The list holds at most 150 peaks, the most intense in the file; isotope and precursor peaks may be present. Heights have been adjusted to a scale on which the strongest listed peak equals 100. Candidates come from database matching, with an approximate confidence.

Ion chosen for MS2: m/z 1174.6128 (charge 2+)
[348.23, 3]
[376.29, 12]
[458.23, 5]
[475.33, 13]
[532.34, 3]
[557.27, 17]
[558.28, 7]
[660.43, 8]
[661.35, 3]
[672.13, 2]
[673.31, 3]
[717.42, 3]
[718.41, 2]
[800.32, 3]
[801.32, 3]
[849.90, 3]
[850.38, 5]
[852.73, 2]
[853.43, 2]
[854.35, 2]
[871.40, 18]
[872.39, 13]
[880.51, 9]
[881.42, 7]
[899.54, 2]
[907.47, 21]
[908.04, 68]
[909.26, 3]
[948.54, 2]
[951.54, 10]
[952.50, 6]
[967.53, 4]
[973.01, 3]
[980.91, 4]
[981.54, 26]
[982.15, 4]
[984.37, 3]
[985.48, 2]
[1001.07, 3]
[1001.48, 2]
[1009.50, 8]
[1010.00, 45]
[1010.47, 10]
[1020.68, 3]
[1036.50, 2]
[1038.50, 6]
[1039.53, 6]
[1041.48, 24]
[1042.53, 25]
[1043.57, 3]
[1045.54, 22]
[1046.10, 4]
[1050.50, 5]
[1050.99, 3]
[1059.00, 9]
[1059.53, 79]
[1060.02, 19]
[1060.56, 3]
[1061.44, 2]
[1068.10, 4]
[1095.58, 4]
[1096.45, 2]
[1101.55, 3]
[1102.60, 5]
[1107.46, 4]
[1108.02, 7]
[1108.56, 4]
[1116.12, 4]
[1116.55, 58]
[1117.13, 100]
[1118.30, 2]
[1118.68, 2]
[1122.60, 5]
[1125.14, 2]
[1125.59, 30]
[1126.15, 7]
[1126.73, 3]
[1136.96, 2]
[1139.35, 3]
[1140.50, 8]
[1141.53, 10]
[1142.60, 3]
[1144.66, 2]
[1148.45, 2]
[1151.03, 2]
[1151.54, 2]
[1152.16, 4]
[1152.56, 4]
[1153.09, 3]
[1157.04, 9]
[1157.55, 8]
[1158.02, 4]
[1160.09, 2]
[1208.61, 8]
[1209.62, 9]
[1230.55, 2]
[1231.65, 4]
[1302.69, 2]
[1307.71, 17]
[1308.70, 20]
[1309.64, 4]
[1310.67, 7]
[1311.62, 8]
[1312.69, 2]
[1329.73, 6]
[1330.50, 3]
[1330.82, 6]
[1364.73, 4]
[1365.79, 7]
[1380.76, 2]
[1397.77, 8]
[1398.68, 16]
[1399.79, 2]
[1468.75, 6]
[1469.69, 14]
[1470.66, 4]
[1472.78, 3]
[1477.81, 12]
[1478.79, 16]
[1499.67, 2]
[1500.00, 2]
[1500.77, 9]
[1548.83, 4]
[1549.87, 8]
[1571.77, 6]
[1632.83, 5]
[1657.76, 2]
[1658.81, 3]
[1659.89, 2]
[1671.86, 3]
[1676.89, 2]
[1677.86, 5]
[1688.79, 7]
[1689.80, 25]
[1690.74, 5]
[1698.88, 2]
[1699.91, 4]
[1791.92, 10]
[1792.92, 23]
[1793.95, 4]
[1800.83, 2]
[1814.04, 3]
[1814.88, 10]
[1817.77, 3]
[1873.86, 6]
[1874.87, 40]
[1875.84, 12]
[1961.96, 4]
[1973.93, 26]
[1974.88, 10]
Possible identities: no reliable match
Observed mass: 2347.211 Da

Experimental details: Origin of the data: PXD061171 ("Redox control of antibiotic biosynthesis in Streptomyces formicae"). The sample was obtained from Streptomyces formicae. Sample conditions: material: whole-cell biomass; medium: SFM agar; time: 5 days growth. The digest was prepared with trypsin. Spectra were acquired by CID fragmentation; the instrument was Orbitrap Eclipse. Fragment masses are of low resolution, good to about 0.5 m/z.